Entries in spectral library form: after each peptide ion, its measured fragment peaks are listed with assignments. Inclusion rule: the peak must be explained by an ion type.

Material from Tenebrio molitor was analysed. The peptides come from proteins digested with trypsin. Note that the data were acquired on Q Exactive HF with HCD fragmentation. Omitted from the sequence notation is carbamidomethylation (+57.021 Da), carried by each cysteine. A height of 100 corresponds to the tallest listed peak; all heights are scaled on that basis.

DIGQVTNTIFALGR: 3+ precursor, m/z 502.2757
120.081: 71 F immonium / 158.093: 7 y1-NH3 /
175.119: 22 y1 / 186.087: 17 int GQ /
201.123: 75 a2 / 216.098: 6 int TN /
219.113: 8 int FA / 229.118: 17 b2 /
232.140: 7 y2 / 328.198: 6 y3-NH3 /
345.224: 14 y3 / 414.200: 6 b4 /
416.262: 25 y4 / 513.274: 6 b5 /
563.331: 100 y5 / 676.416: 10 y6 /
812.382: 6 b8-NH3 / 992.549: 6 y9
Confidence in the match: confident